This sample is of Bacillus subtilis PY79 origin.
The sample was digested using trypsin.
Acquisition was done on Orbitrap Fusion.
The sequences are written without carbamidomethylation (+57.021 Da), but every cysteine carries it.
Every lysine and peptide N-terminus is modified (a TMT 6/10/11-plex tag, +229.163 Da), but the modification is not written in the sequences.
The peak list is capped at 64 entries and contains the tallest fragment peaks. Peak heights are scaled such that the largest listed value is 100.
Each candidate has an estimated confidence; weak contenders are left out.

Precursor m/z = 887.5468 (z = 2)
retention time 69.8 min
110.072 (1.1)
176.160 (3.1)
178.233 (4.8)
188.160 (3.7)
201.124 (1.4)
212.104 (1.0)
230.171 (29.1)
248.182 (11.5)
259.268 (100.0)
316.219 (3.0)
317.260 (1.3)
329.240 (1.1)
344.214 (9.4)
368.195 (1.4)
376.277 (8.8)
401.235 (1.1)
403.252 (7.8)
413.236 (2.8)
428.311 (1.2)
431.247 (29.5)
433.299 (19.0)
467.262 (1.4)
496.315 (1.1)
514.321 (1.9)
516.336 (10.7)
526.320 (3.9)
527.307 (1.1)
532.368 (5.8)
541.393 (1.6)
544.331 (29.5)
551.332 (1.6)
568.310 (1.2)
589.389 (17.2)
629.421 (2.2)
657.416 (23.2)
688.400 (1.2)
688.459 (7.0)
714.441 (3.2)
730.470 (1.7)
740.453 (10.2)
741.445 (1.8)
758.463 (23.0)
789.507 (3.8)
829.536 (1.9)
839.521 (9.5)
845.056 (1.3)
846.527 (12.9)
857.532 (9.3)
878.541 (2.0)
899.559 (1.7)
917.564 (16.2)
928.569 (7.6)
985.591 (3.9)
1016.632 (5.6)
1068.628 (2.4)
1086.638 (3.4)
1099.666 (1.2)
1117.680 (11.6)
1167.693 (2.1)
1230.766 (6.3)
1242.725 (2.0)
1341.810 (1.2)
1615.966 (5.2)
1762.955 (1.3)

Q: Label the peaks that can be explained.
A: 376.277 y1+ +K; 433.299 y2+ +G; 532.368 y3+ +V; 589.389 y4+ +G; 688.459 y5+ +V; 789.507 y6+ +T; 846.527 y7+ +G; 917.564 y8+ +A; 1016.632 y9+ +V; 1117.680 y10+ +T; 1230.766 y11+ +I; 344.214 b1+ +N; 431.247 b2+ +S; 544.331 b3+ +I; 657.416 b4+ +I; 758.463 b5+ +T; 857.532 b6+ +V; 928.569 b7+ +A; 985.591 b8+ +G; 1086.638 b9+ +T; 1242.725 b11+ +VG; 1341.810 b12+ +V; 899.559 y8-H2O+; 1099.666 y10-H2O+; 413.236 b2-H2O+; 526.320 b3-H2O+; 527.307 b3-NH3+; 740.453 b5-H2O+; 839.521 b6-H2O+; 1068.628 b9-H2O+; 1167.693 b10-H2O+; 316.219 a1+; 403.252 a2+; 516.336 a3+; 629.421 a4+; 730.470 a5+; 829.536 a6+; 878.541 precursor-H2O++; 201.124 int(SI); 230.171 tag ion

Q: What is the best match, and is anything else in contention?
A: NSIITVAGTVGVGK
Reliability: 99%
Competing matches: none close

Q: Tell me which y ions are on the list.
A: y1, y2, y3, y4, y5, y6, y7, y8, y9, y10 and y11.

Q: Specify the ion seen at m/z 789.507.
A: It is y6+ at m/z 789.507: the last 6 residues (TVGVGK), charge 1+.

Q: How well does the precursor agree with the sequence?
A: The calculated value is m/z 887.5456, and the resulting error is +1.4 ppm.

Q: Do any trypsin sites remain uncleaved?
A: There are none.